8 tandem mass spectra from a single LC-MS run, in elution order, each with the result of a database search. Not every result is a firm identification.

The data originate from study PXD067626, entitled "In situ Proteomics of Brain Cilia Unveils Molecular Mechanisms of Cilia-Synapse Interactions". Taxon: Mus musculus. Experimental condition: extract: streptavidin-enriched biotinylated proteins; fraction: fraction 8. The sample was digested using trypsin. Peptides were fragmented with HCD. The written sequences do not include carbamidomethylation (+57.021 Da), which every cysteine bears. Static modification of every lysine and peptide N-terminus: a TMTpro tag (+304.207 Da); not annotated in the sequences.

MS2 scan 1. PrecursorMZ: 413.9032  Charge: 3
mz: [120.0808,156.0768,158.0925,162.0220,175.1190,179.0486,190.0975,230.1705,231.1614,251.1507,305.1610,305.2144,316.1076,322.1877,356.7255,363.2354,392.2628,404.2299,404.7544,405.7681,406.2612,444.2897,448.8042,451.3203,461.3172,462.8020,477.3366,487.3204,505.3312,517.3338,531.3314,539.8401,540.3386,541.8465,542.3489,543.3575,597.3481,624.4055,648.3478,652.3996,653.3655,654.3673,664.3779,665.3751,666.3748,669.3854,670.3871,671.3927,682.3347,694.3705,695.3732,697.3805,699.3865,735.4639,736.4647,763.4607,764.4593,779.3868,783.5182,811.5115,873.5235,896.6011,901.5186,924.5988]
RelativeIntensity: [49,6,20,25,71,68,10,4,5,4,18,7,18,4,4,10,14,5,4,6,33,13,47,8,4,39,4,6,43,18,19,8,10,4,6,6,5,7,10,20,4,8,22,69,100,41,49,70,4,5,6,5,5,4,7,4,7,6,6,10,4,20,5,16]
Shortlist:
* RPPGVLHC	confident
Monoisotopic mass: 1238.6879 Da
Mass error: -0.1 ppm
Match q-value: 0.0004
Fragment matches: 179.0486 [y1], 231.1614 [b1²⁺], 305.2144 [intact tag], 316.1076 [y2], 356.7255 [b4²⁺], 406.2612 [b5²⁺], 461.3172 [b1], 462.8020 [b6²⁺], 531.3314 [b7²⁺], 682.3347 [y6], 779.3868 [y7], 783.5182 [a5], 811.5115 [b5], 896.6011 [a6], 924.5988 [b6]

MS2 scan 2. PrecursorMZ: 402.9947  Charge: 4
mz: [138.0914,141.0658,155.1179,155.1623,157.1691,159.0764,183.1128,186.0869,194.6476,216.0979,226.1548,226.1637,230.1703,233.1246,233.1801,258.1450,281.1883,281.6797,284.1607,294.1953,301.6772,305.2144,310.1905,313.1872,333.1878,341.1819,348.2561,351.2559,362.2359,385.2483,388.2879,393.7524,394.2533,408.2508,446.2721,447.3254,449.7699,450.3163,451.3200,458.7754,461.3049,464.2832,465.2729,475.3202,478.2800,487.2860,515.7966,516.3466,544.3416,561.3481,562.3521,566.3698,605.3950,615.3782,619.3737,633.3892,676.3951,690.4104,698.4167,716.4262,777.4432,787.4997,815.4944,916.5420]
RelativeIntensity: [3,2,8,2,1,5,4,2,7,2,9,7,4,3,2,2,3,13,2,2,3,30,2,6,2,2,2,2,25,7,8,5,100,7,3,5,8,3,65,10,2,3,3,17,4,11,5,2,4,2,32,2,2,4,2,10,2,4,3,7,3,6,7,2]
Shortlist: none found

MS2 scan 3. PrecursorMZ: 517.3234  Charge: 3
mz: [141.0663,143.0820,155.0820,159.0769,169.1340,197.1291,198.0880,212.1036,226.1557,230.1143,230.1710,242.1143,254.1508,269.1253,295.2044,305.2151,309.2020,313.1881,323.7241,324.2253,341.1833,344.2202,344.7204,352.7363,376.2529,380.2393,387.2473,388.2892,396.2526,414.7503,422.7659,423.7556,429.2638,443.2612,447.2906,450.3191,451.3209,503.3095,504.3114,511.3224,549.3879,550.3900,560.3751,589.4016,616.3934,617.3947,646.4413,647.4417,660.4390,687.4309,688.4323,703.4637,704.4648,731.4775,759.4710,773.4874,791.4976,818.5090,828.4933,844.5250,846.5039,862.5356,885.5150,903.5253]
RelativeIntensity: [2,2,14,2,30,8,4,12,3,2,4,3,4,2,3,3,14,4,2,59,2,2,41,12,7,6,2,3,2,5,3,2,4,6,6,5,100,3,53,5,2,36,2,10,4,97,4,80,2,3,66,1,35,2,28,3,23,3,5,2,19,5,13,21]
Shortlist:
* AAGIAASGPVK	confident
Monoisotopic mass: 1548.9485 Da
Mass error: -0.1 ppm
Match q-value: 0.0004
Fragment matches: 141.0663 [int(AS-H2O)], 143.0820 [int(AA)], 155.0820 [int(GP)], 159.0769 [int(AS)], 169.1340 [int(PV-CO)], 197.1291 [int(PV)], 212.1036 [int(AAS-H2O)], 230.1143 [int(AAS)], 242.1143 [int(SGP)], 254.1508 [int(GPV)], 305.2151 [intact tag], 313.1881 [int(AGIA)], 324.2253 [y3²⁺], 341.1833 [int(SGPV)], 344.2202 [y4-NH3²⁺], 352.7363 [y4²⁺], 376.2529 [b1], 387.2473 [y5-H2O²⁺], 396.2526 [y5²⁺], 422.7659 [y6-H2O²⁺], 447.2906 [b2], 451.3209 [y1], 504.3114 [b3], 511.3224 [prec-H2O³⁺], 550.3900 [y2], 589.4016 [a4], 617.3947 [b4], 647.4417 [y3], 660.4390 [a5], 688.4323 [b5], 704.4648 [y4], 731.4775 [a6], 759.4710 [b6], 773.4874 [y5-H2O], 791.4976 [y5], 818.5090 [a7], 828.4933 [b7-H2O], 844.5250 [y6-H2O], 846.5039 [b7], 862.5356 [y6], 885.5150 [b8-H2O], 903.5253 [b8]

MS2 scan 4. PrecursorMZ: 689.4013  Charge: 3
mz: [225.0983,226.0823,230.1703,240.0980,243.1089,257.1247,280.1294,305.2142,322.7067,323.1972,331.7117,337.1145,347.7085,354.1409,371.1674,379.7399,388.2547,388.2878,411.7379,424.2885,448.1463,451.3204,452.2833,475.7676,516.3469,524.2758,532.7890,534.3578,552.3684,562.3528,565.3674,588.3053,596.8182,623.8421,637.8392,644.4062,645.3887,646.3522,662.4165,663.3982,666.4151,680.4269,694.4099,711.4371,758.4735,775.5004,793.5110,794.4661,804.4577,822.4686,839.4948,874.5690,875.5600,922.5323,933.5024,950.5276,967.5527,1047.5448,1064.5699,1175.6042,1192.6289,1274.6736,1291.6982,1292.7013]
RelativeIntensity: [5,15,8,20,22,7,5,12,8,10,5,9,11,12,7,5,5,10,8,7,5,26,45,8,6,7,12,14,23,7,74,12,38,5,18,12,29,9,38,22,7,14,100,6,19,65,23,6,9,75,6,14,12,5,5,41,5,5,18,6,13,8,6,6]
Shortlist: unidentified

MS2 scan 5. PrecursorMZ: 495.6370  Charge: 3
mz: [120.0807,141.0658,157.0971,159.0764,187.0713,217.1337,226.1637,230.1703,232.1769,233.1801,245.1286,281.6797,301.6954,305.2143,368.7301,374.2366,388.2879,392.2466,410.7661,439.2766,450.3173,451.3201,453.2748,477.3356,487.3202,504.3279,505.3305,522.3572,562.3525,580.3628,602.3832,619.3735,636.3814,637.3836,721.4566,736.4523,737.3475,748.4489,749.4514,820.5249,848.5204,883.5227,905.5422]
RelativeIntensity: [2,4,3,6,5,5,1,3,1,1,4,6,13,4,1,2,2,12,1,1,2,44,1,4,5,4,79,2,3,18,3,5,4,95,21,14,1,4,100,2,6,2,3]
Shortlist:
* SLPFVGEK	confident
Monoisotopic mass: 1483.8896 Da
Mass error: -0.3 ppm
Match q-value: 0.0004
Fragment matches: 120.0807 [immonium F], 157.0971 [int(VG)], 159.0764 [int(GE-CO)], 187.0713 [int(GE)], 217.1337 [int(PF-CO)], 226.1637 [y1²⁺], 245.1286 [int(PF)], 281.6797 [y2-H2O²⁺], 305.2143 [intact tag], 368.7301 [y4²⁺], 392.2466 [b1], 451.3201 [y1], 477.3356 [a2], 487.3202 [b2-H2O], 505.3305 [b2], 562.3525 [y2-H2O], 580.3628 [y2], 602.3832 [b3], 619.3735 [y3-H2O], 637.3836 [y3], 721.4566 [a4], 736.4523 [y4], 749.4514 [b4], 820.5249 [a5], 848.5204 [b5], 883.5227 [y5], 905.5422 [b6]

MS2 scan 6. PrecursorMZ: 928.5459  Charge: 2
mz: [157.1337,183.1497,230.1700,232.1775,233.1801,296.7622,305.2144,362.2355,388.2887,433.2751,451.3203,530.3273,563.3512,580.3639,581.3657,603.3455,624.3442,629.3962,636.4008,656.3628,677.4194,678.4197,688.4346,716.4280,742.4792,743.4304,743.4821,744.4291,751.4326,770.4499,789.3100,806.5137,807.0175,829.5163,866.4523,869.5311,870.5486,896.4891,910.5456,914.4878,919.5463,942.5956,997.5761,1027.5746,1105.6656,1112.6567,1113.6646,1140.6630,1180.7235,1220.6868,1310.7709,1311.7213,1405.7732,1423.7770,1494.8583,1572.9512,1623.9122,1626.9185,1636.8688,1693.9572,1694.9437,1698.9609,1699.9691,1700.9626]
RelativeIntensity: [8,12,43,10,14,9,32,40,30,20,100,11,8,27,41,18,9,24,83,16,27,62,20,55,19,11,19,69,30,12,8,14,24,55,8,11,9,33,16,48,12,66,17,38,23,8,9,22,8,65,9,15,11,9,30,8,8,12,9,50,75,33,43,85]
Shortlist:
* GPSGLLLYN[+0.9840]GQK	confident
Monoisotopic mass: 1855.0700 Da
Mass error: +3.9 ppm
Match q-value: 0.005
Fragment matches: 305.2144 [intact tag], 362.2355 [b1], 451.3203 [y1], 581.3657 [int(PSGLLL)], 603.3455 [b4], 636.4008 [y3], 688.4346 [a5], 716.4280 [b5], 751.4326 [y4], 829.5163 [b6], 914.4878 [y5], 919.5463 [prec-H2O²⁺], 942.5956 [b7], 1027.5746 [y6], 1105.6656 [b8], 1140.6630 [y7], 1220.6868 [b9], 1310.7709 [y9], 1405.7732 [b11], 1494.8583 [y11]

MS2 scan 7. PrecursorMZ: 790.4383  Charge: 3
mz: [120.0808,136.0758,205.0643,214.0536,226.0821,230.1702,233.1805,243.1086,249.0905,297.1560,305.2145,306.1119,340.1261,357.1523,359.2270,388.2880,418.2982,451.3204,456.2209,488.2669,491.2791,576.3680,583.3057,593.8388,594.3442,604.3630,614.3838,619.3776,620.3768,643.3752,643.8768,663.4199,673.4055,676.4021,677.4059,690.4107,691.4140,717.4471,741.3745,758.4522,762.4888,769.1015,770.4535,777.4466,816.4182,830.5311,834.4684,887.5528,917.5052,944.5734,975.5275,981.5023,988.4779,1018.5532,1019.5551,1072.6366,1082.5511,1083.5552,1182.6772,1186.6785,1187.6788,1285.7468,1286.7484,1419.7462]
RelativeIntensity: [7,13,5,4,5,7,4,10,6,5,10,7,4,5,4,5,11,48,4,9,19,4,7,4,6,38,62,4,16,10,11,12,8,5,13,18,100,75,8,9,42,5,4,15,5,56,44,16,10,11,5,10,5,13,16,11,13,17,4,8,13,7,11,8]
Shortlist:
* GEILIGGQNVTM[+15.9949]GYYK as its M+2 isotope	confident
Monoisotopic mass: 2366.2801 Da
Fragment matches: 136.0758 [immonium Y], 205.0643 [int(M[+15.9949]G)], 243.1086 [int(QN)], 249.0905 [int(TM[+15.9949])], 305.2145 [intact tag], 306.1119 [int(TM[+15.9949]G)], 357.1523 [int(GGQN)], 451.3204 [y1], 491.2791 [b2], 576.3680 [a3], 604.3630 [b3], 614.3838 [y2], 717.4471 [b4], 777.4466 [y3], 830.5311 [b5], 834.4684 [y4], 887.5528 [b6], 917.5052 [y5-CH4SO], 944.5734 [b7], 981.5023 [y5], 1018.5532 [y6-CH4SO], 1019.5551 [y6-CH4SO 13C], 1072.6366 [b8], 1082.5511 [y6], 1083.5552 [y6 13C], 1186.6785 [b9], 1187.6788 [b9 13C], 1285.7468 [b10], 1286.7484 [b10 13C]

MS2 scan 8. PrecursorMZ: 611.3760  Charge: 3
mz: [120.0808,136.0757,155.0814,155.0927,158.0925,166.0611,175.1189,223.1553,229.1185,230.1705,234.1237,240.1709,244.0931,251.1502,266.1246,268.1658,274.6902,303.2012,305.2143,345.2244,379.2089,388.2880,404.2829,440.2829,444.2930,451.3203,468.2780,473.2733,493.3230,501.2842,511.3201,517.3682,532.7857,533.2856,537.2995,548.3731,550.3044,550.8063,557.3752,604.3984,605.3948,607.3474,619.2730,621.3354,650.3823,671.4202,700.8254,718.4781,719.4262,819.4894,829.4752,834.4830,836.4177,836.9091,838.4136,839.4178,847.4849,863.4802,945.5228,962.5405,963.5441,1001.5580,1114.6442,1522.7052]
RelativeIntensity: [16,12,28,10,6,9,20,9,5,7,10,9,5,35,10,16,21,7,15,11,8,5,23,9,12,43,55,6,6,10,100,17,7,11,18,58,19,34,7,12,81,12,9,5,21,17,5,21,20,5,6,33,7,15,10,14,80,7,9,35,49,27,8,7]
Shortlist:
* VLSDQPGLLGPK	confident
Monoisotopic mass: 1831.1064 Da
Mass error: -0.1 ppm
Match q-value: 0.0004
Fragment matches: 268.1658 [int(PGL)], 274.6902 [y2²⁺], 303.2012 [y3²⁺], 305.2143 [intact tag], 404.2829 [b1], 451.3203 [y1], 493.3230 [y7²⁺], 517.3682 [b2], 548.3731 [y2], 604.3984 [b3], 605.3948 [y3], 718.4781 [y4], 719.4262 [b4], 819.4894 [a5], 829.4752 [b5-H2O], 847.4849 [b5], 1001.5580 [b7], 1114.6442 [b8]